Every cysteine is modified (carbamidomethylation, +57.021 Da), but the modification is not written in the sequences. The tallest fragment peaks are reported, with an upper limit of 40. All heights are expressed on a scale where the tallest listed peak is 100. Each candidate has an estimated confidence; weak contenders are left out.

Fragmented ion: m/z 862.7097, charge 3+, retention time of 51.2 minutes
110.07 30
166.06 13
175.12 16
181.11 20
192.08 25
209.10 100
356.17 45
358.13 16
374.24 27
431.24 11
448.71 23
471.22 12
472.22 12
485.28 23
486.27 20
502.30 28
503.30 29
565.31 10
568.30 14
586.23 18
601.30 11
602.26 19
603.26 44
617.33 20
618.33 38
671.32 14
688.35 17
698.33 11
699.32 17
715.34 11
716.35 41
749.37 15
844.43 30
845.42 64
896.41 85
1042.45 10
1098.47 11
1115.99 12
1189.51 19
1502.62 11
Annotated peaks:
ion	m/z
y(1)	175.12
y(4)	431.24
y(5)	568.30
y(8)	896.41
y(8)^2	448.71
y(10)	1098.47
y(14)	1502.62
y(20)^2	1042.45
y(21)^2	1115.99
y(22)^2	1189.51
b(2)	209.10
b(3)	356.17
a(2)	181.11
H immonium	110.07
ID: AHFFTQGSAHSDTTSDPACHAANR
Estimated confidence: 90%
Modifications: only the fixed ones | Calculated mass: 2585.1102 Da | Mass error: -1.1 ppm | Intensity explained: 41% | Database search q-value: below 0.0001 | From protein: Arylsulfatase A (Arsa, P50428) | Protein positions: 395-418 | Taxon: Mus musculus | Neutral mass: 2585.107 Da | Residues whose order the peaks leave open: A1-H2, T5-H10, S11-T14, S15-D16, P17-C19, A21-N23

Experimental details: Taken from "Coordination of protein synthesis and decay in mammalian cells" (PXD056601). Sample species: Mus musculus. The digest was prepared with trypsin. Mass spectrometer: Orbitrap Exploris 480. Fragmentation method: HCD.